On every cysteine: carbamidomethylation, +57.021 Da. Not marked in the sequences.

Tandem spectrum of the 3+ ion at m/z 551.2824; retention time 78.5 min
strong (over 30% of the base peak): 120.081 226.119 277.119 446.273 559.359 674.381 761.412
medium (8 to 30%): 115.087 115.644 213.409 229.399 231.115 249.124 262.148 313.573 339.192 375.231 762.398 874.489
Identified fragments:
y2 +SR	262.148
y3 +L	375.231
y4 +A	446.273
y5 +L	559.359
y6 +D	674.381
y7 +S	761.412
y8 +L	874.489
b2 +EF	277.119
a2	249.124
int(PQ)	226.119
immonium F	120.081
Leading candidate: EFFEPQLSDLALSR [0.99]
Mods: none | Elemental formula: C75H114N18O24 | Calculated mass: 1650.8253 Da | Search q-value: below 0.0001 | Source protein: Aminopeptidase (pepN, A0A0H2ZN13) | Observed mass: 1650.825 Da | Order taken from the database: E1-F2, F3-Q6, S13-R14

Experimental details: Species in the dataset: Streptococcus pneumoniae TIGR4 and Streptococcus pneumoniae D39. Sample details: strain: D39; genotype: wild type; material: cell lysate; extract: size-exclusion fractions 4-5, >10 kDa, SDS-PAGE band. Peptides were produced with trypsin as the protease. The spectra were recorded on Q Exactive HF.